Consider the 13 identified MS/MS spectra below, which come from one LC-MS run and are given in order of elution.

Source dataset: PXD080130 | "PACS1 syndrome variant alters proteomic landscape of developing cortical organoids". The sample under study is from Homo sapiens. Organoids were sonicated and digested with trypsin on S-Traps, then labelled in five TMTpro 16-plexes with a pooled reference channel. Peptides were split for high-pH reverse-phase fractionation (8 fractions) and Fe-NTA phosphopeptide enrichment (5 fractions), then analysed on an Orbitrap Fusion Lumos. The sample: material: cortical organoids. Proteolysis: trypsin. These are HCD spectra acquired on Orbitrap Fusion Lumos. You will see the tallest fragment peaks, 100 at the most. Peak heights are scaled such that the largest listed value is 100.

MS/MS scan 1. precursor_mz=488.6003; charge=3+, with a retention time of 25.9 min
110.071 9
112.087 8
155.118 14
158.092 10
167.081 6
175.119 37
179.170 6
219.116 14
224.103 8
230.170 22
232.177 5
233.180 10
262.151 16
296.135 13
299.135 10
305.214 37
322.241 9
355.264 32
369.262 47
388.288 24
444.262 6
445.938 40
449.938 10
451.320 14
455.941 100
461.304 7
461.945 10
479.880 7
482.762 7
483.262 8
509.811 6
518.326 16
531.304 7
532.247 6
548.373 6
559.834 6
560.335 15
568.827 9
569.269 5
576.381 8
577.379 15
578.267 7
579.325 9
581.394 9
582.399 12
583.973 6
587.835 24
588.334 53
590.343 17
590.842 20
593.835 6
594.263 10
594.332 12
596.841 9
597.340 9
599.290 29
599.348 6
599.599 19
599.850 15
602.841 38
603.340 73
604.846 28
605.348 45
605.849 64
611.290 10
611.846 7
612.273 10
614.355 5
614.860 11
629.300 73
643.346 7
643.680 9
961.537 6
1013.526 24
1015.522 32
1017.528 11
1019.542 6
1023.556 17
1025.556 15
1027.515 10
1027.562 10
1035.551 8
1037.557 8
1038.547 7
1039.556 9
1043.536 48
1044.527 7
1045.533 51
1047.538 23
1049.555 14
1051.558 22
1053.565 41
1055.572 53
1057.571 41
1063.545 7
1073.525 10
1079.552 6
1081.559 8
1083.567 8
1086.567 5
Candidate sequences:
#1 [TMTpro]-K[TMTpro]PSGGS[Phospho]SR (0.90)
#2 [TMTpro]-K[TMTpro]PSGGSS[Phospho]R (0.10)
These differ only in where the modification sits.
Modified residues: a TMTpro tag on the N-terminus, a TMTpro tag on K1 and phosphorylation on S6
Matched intensity: 20%
Annotation for the leading candidate:
175.119	y1
262.151	y2
369.262	b1++
461.304	b3++
518.326	b5++
158.092	y1-NH3
532.247	y6-H3PO4
629.300	y7-H3PO4
509.811	b5-NH3++
455.941	precursor-H3PO4+++
112.087	imm. R-NH3
305.214	tag ion

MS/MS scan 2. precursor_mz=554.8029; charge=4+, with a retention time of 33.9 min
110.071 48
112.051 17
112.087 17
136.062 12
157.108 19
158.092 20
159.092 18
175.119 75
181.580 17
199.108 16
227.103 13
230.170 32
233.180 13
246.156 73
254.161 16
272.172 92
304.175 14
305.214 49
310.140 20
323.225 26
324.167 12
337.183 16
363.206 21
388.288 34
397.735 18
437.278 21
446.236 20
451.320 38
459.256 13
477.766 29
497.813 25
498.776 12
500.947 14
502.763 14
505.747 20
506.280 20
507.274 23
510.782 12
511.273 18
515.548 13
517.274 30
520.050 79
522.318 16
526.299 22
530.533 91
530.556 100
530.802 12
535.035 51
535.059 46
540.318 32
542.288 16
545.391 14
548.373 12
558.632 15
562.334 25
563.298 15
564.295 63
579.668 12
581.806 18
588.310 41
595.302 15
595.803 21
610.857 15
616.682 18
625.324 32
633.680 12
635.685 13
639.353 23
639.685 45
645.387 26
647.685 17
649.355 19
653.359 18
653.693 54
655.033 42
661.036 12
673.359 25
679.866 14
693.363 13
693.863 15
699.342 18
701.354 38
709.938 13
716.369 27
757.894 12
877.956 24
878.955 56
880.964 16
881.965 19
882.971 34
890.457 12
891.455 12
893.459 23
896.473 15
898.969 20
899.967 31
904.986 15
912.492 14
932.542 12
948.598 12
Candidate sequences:
#1 [TMTpro]-SDGHPET[Phospho]PK[TMTpro]QK[TMTpro] (0.90)
Modified residues: a TMTpro tag on the N-terminus, phosphorylation on T7, a TMTpro tag on K9 and a TMTpro tag on K11
Matched intensity: 12%
Annotation:
451.320	y1
507.274	b2
564.295	b3
701.354	b4
505.747	b7-H3PO4++
673.359	a4
110.071	imm. H
305.214	tag ion

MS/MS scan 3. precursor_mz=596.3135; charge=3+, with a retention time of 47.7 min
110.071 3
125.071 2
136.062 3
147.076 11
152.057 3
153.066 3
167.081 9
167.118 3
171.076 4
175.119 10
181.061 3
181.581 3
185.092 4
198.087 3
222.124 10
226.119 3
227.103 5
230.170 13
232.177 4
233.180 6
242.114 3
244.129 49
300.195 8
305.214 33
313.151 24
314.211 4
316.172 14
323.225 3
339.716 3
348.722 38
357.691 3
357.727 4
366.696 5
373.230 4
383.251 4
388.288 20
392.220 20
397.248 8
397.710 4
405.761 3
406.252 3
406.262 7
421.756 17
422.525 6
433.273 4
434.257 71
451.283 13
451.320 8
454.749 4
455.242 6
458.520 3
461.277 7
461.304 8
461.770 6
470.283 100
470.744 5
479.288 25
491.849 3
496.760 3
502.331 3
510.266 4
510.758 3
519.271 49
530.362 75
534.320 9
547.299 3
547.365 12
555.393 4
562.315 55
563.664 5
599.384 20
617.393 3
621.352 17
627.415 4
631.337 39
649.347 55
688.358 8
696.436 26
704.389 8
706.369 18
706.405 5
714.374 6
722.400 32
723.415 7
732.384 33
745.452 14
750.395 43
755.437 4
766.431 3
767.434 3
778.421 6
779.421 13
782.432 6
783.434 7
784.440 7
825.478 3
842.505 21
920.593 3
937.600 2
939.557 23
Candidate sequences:
#1 [TMTpro]-EQSTPPK[TMTpro]S[Phospho]PQ (0.99)
Modified residues: a TMTpro tag on the N-terminus, a TMTpro tag on K7 and phosphorylation on S8
Matched intensity: 62%
Annotation:
147.076	y1
244.129	y2
470.744	y5++
519.271	y6++
434.257	b1
562.315	b2
649.347	b3
750.395	b4
226.119	y2-H2O
227.103	y2-NH3
313.151	y3-H3PO4
745.452	y4-H3PO4
373.230	y4-H3PO4++
842.505	y5-H3PO4
421.756	y5-H3PO4++
939.557	y6-H3PO4
470.283	y6-H3PO4++
510.266	y6-H2O++
510.758	y6-NH3++
631.337	b3-H2O
732.384	b4-H2O
723.415	b8-H3PO4++
406.262	a1
534.320	a2
621.352	a3
722.400	a4
530.362	internal-PK[TMTpro]
627.415	internal-PPK[TMTpro]
305.214	tag ion

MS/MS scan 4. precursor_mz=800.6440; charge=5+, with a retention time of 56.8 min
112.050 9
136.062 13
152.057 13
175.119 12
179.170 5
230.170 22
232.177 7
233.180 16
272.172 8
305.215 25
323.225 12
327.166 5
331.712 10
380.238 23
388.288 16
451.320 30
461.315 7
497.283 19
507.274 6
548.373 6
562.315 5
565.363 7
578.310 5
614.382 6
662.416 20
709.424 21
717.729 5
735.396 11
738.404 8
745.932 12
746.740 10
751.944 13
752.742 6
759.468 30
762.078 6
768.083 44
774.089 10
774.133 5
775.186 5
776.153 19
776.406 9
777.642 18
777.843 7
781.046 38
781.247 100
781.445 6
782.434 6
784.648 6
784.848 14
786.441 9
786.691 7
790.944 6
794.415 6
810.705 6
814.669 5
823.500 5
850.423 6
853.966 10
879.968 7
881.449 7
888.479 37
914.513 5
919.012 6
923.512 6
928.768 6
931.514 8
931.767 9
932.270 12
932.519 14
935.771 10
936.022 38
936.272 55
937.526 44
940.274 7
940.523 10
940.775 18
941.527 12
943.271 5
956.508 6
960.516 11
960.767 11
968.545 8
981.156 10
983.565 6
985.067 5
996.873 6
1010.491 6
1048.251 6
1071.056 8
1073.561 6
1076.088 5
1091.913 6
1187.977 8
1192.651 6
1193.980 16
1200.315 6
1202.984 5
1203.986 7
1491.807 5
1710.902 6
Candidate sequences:
#1 [TMTpro]-RPNK[TMTpro]QEESES[Phospho]PVERPLK[TMTpro]ENPPNK[TMTpro] (0.90)
Modified residues: a TMTpro tag on the N-terminus, a TMTpro tag on K4, phosphorylation on S10, a TMTpro tag on K17 and a TMTpro tag on K23
Matched intensity: 30%
Annotation:
451.320	y1
565.363	y2
662.416	y3
331.712	y3++
759.468	y4
380.238	y4++
709.424	y13+++
461.315	b1
745.932	b7++
853.966	b9++
888.479	b10-H3PO4++
781.046	precursor-H3PO4^5
305.215	tag ion
781.247	precursor-H3PO4^5 isotope
781.445	precursor-H3PO4^5 2nd isotope

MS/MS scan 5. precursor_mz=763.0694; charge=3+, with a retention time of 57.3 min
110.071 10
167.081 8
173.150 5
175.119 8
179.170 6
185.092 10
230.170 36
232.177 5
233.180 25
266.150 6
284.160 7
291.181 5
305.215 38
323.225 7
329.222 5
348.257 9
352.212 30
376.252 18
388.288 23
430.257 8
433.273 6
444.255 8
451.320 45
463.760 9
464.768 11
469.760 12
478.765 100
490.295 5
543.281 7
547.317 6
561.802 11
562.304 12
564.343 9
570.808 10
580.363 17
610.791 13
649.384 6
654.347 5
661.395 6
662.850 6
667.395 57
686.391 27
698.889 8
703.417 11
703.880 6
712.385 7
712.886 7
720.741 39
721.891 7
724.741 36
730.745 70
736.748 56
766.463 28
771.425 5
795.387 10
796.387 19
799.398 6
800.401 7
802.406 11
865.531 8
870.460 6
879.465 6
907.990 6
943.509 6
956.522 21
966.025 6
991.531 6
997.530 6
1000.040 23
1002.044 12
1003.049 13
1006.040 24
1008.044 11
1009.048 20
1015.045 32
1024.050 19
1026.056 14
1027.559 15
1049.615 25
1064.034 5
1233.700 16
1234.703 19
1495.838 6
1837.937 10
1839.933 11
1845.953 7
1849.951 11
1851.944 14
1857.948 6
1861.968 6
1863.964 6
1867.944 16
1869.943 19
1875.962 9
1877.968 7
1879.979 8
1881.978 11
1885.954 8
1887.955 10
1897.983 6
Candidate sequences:
#1 [TMTpro]-AGGGRPSS[Phospho]PSPSVVSEK[TMTpro] (0.98)
Modified residues: a TMTpro tag on the N-terminus, phosphorylation on S8 and a TMTpro tag on K17
Matched intensity: 38%
Annotation:
451.320	y1
580.363	y2
667.395	y3
766.463	y4
865.531	y5
1049.615	y7
1233.700	y9
376.252	b1
433.273	b2
490.295	b3
547.317	b4
703.417	b5
352.212	b5++
444.255	b7++
649.384	y3-H2O
686.391	b5-NH3
956.522	b8-H3PO4
478.765	b8-H3PO4++
570.808	b10-H3PO4++
610.791	b10-H2O++
662.850	b12-H3PO4++
712.385	b13-H3PO4++
348.257	a1
266.150	internal-PSV-H2O
284.160	internal-PSV
305.215	tag ion
712.886	b13-H3PO4++ isotope
1234.703	y9 isotope

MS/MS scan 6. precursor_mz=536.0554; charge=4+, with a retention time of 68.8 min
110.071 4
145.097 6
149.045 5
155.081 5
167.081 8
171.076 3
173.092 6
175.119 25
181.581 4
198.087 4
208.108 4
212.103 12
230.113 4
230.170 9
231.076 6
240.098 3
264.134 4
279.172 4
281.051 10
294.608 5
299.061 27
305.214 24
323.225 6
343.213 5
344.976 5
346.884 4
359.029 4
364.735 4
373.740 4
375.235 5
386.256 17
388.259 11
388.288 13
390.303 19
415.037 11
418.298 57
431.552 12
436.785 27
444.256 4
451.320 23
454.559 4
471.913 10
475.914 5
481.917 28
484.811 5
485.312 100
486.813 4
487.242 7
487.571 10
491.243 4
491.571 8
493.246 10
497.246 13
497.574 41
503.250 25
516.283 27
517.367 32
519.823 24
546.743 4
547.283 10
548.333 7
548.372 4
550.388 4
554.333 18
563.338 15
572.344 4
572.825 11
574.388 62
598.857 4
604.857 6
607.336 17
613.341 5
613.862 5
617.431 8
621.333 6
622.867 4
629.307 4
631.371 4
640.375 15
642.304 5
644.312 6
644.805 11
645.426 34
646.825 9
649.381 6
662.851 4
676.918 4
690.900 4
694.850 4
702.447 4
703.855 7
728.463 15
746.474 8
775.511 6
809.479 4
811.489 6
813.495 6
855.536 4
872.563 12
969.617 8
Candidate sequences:
#1 [TMTpro]-LVGATATSS[Phospho]PPPK[TMTpro]AR (0.95)
Modified residues: a TMTpro tag on the N-terminus, phosphorylation on S9 and a TMTpro tag on K13
Matched intensity: 46%
Annotation:
175.119	y1
775.511	y4
388.259	y4++
872.563	y5
436.785	y5++
969.617	y6
485.312	y6++
662.851	y9++
418.298	b1
517.367	b2
574.388	b3
645.426	b4
746.474	b5
855.536	y5-NH3
519.823	y7-H3PO4++
563.338	y8-H3PO4++
613.862	y9-H3PO4++
649.381	y10-H3PO4++
728.463	b5-H2O
390.303	a1
617.431	a4
145.097	internal-AT-CO
155.081	internal-AT-H2O
173.092	internal-AT
212.103	internal-GAT-H2O
230.113	internal-GAT
305.214	tag ion

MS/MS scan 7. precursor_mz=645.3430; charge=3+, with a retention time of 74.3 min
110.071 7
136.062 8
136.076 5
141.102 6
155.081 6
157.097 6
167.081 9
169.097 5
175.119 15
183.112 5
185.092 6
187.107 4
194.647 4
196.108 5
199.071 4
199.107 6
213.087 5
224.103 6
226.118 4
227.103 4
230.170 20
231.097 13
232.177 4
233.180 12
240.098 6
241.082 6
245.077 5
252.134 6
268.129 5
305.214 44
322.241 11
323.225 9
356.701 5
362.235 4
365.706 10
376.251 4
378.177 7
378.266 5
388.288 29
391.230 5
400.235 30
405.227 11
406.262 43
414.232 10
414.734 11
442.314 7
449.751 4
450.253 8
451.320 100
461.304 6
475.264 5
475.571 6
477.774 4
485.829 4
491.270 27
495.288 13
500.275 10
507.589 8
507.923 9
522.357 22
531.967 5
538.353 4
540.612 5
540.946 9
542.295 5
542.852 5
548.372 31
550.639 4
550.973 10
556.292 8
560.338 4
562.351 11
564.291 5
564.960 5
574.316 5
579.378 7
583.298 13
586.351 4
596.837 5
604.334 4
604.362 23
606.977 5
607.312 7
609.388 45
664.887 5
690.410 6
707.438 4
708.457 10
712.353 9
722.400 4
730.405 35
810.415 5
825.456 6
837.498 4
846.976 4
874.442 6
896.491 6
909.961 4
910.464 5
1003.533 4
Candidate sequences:
#1 [TMTpro]-TPTGS[Phospho]PATEVSAK[TMTpro] (0.99)
Modified residues: a TMTpro tag on the N-terminus, phosphorylation on S5 and a TMTpro tag on K13
Matched intensity: 33%
Annotation:
451.320	y1
522.357	y2
609.388	y3
708.457	y4
837.498	y5
406.262	b1
604.362	b3
586.351	b3-H2O
730.405	b5-H3PO4
378.266	a1
305.214	tag ion

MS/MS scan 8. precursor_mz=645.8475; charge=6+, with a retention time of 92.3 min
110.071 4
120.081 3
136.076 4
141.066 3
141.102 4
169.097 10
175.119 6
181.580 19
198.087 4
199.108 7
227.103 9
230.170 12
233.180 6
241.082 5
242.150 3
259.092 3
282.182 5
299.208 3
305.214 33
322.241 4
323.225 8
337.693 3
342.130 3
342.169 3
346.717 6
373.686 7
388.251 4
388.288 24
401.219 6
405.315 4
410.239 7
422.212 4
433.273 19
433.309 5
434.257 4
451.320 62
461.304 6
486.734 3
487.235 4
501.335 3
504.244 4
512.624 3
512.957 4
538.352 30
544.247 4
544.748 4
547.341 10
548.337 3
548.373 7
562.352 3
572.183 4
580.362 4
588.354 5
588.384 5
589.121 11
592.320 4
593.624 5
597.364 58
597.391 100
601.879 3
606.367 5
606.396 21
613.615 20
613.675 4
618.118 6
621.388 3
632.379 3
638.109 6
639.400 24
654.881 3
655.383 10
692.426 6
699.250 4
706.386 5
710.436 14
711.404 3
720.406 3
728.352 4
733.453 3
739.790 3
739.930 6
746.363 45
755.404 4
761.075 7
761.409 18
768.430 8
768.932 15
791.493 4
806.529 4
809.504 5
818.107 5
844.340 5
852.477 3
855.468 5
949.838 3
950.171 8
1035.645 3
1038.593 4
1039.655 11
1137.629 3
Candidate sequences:
#1 [TMTpro]-QES[Phospho]DPEDDDVK[TMTpro]K[TMTpro]PALQSSVVATSK[TMTpro] (0.90)
Modified residues: a TMTpro tag on the N-terminus, phosphorylation on S3, a TMTpro tag on K11, a TMTpro tag on K12 and a TMTpro tag on K24
Matched intensity: 30%
Annotation:
451.320	y1
538.352	y2
639.400	y3
710.436	y4
809.504	y5
433.273	b1
844.340	b4
433.309	y1-H2O
621.388	y3-H2O
692.426	y4-H2O
346.717	y4-H2O++
791.493	y5-H2O
746.363	b4-H3PO4
282.182	internal-PAL
342.130	internal-DPE
410.239	internal-PALQ
572.183	internal-PEDDD
305.214	tag ion

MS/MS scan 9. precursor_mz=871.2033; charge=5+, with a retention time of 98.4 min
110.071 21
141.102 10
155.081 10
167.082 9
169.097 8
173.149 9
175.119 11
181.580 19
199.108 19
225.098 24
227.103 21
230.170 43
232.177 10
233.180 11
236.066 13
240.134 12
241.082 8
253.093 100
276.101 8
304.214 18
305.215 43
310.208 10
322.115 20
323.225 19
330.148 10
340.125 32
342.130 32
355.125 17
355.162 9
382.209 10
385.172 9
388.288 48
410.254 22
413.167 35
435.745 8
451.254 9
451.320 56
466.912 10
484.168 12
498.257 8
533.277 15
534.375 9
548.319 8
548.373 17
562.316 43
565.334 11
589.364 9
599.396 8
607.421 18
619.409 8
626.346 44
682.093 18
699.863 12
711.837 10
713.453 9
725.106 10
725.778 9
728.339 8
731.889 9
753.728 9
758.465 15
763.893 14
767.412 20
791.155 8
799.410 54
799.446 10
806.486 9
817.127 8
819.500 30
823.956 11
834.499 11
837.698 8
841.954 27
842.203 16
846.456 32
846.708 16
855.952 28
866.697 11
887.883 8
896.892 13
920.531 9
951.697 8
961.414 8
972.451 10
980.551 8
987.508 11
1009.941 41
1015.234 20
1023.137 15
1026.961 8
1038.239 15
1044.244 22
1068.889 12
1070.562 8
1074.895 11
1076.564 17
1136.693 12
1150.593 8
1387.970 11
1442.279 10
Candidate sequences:
#1 [TMTpro]-M[Oxidation]LPHAPGVQM[Oxidation]QAIPEDAIPEES[Phospho]GDEDEDDPDK[TMTpro]R (0.99)
Modified residues: a TMTpro tag on the N-terminus, oxidation on M1, oxidation on M10, phosphorylation on S22 and a TMTpro tag on K32
Matched intensity: 32%
Annotation:
175.119	y1
607.421	y2
304.214	y2++
819.500	y4
410.254	y4++
711.837	y9++
565.334	b2
799.446	b4
435.745	b5++
562.316	b8++
626.346	b9++
699.863	b10++
763.893	b11++
799.410	b12++
855.952	b13++
896.892	y13-H3PO4++
961.414	y14-H3PO4++
1009.941	y15-H3PO4++
806.486	b5-CH4SO
342.130	internal-PED
382.209	internal-PGVQ
413.167	internal-PEDA
110.071	imm. H
305.215	tag ion

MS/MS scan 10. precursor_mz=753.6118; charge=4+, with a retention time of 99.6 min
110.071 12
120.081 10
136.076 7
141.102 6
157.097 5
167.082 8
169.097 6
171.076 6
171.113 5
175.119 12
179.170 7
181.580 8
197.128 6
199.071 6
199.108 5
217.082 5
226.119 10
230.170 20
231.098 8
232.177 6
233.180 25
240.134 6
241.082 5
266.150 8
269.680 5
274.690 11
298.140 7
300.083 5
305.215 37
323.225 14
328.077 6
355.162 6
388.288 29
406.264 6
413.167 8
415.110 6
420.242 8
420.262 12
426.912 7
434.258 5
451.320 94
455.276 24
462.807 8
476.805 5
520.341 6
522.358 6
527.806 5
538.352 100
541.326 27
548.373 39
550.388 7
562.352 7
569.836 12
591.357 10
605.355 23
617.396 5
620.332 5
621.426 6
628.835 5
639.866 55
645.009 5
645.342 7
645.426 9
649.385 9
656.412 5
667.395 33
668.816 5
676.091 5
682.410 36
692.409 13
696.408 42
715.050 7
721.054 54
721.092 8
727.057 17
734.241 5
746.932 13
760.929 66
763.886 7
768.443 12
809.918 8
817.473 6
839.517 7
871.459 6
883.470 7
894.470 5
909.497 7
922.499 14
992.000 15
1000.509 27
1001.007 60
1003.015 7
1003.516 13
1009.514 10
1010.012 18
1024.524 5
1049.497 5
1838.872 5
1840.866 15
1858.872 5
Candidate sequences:
#1 [TMTpro]-RQLHLEGAS[Phospho]LELS[Phospho]DDDTESK[TMTpro] (0.99)
Modified residues: a TMTpro tag on the N-terminus, phosphorylation on S9, phosphorylation on S13 and a TMTpro tag on K20
Matched intensity: 41%
Annotation:
451.320	y1
538.352	y2
269.680	y2++
667.395	y3
768.443	y4
883.470	y5
839.517	b4
420.262	b4++
476.805	b5++
541.326	b6++
569.836	b7++
605.355	b8++
809.918	b11++
520.341	y2-H2O
649.385	y3-H2O
639.866	b9-H3PO4++
696.408	b10-H3PO4++
760.929	b11-H3PO4++
817.473	b12-H3PO4++
110.071	imm. H
305.215	tag ion

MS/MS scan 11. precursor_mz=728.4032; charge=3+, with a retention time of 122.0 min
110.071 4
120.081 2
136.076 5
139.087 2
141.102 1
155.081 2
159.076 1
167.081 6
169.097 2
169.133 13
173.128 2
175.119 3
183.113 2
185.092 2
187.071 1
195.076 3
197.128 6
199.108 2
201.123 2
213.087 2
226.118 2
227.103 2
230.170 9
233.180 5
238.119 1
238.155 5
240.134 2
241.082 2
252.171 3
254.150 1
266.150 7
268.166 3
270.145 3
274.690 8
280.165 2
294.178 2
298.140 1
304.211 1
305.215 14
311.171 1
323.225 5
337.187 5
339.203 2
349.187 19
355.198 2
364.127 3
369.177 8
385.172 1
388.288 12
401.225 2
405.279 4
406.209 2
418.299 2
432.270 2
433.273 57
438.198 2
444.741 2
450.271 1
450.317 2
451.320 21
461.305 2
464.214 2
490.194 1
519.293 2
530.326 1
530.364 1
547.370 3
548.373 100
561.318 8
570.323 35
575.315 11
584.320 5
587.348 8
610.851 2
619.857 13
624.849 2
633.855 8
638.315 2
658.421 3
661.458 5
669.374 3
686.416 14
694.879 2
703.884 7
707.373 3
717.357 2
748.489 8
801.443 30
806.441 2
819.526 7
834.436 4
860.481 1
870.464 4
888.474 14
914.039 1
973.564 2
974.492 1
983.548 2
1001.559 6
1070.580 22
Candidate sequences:
#1 [TMTpro]-QPGVDSLS[Phospho]PVASLPK[TMTpro] (0.99)
Modified residues: a TMTpro tag on the N-terminus, phosphorylation on S8 and a TMTpro tag on K15
Matched intensity: 64%
Annotation:
451.320	y1
548.373	y2
274.690	y2++
661.458	y3
748.489	y4
819.526	y5
433.273	b1
530.326	b2
587.348	b3
686.416	b4
801.443	b5
888.474	b6
1001.559	b7
530.364	y2-H2O
570.323	b3-NH3
870.464	b6-H2O
983.548	b7-H2O
1070.580	b8-H3PO4
405.279	a1
658.421	a4
860.481	a6
973.564	a7
155.081	internal-PG
159.076	internal-AS
169.133	internal-PV-CO
173.128	internal-SL-CO
183.113	internal-SL-H2O
197.128	internal-PV
201.123	internal-SL
254.150	internal-PGV
268.166	internal-PVA
355.198	internal-PVAS
364.127	internal-S[Phospho]PV
369.177	internal-PGVD
305.215	tag ion

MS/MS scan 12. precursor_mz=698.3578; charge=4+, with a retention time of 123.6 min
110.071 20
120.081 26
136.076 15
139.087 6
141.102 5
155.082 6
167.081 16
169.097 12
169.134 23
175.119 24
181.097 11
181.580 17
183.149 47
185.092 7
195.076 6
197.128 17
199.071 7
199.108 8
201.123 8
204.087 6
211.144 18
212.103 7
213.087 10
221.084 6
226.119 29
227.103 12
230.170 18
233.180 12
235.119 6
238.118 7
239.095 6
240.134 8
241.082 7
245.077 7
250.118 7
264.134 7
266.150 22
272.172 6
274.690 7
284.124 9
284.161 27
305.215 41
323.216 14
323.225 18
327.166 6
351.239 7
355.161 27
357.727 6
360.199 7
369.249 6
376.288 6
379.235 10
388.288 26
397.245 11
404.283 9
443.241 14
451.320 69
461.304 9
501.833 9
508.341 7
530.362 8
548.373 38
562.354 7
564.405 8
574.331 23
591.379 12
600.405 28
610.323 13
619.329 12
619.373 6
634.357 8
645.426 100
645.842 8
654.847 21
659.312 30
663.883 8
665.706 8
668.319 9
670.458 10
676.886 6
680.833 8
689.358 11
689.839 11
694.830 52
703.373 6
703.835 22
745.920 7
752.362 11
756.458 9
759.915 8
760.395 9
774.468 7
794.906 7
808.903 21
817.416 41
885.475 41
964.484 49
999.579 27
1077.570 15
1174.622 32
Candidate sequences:
#1 [TMTpro]-REPES[Phospho]PPASAPIPLFGADTIGQR (0.99)
Modified residues: a TMTpro tag on the N-terminus and phosphorylation on S5
Matched intensity: 36%
Annotation:
175.119	y1
360.199	y3
574.331	y5
689.358	y6
760.395	y7
817.416	y8
964.484	y9
1077.570	y10
1174.622	y11
668.319	b9++
703.835	b10++
752.362	b11++
808.903	b12++
885.475	b5-H3PO4
443.241	b5-H3PO4++
619.329	b9-H3PO4++
659.312	b9-H2O++
654.847	b10-H3PO4++
694.830	b10-H2O++
703.373	b11-H3PO4++
759.915	b12-H3PO4++
266.150	internal-PPA
327.166	internal-PASA
379.235	internal-APIP
120.081	imm. F
305.215	tag ion

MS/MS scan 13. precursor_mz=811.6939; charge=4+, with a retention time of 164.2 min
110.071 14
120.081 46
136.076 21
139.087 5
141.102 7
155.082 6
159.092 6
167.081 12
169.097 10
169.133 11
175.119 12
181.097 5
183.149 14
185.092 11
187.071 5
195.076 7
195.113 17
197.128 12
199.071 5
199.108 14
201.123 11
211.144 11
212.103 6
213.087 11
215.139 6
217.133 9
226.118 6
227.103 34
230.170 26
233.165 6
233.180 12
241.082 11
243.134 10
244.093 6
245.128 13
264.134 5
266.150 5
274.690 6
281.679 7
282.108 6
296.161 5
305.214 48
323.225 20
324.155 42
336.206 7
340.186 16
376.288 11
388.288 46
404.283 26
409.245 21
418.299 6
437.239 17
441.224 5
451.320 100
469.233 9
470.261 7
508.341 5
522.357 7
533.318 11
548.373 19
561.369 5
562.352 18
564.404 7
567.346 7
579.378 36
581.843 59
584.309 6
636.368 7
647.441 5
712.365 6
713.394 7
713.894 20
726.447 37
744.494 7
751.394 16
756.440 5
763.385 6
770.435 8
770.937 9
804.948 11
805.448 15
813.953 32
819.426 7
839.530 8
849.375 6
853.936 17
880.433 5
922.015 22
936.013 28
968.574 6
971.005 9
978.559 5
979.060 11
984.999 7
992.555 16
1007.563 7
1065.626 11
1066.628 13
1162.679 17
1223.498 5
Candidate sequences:
#1 [TMTpro]-VYS[Phospho]DEGGK[TMTpro]LSPFLPPEIFQK[TMTpro] (0.99)
Modified residues: a TMTpro tag on the N-terminus, phosphorylation on S3, a TMTpro tag on K8 and a TMTpro tag on K20
Matched intensity: 66%
Annotation:
451.320	y1
579.378	y2
726.447	y3
839.530	y4
968.574	y5
1065.626	y6
533.318	y6++
1162.679	y7
581.843	y7++
404.283	b1
567.346	b2
849.375	b4
819.426	b9++
984.999	b12++
561.369	y2-H2O
562.352	y2-NH3
281.679	y2-NH3++
636.368	b3-H3PO4
751.394	b4-H3PO4
880.433	b5-H3PO4
713.894	b8-H3PO4++
770.435	b9-H3PO4++
813.953	b10-H3PO4++
853.936	b10-H2O++
936.013	b12-H3PO4++
992.555	b13-H3PO4++
376.288	a1
167.081	internal-SP-H2O
183.149	internal-LP-CO
185.092	internal-SP
187.071	internal-EG
195.113	internal-PP
199.108	internal-PE-CO
201.123	internal-LS
211.144	internal-LP
215.139	internal-EI-CO
217.133	internal-PF-CO
227.103	internal-PE
243.134	internal-EI
244.093	internal-EGG
245.128	internal-PF
324.155	internal-PPE
340.186	internal-PEI
437.239	internal-LPPE
584.309	internal-PPEIF
712.365	internal-PPEIFQ
120.081	imm. F
136.076	imm. Y
305.214	tag ion
770.937	b9-H3PO4++ isotope
1066.628	y6 isotope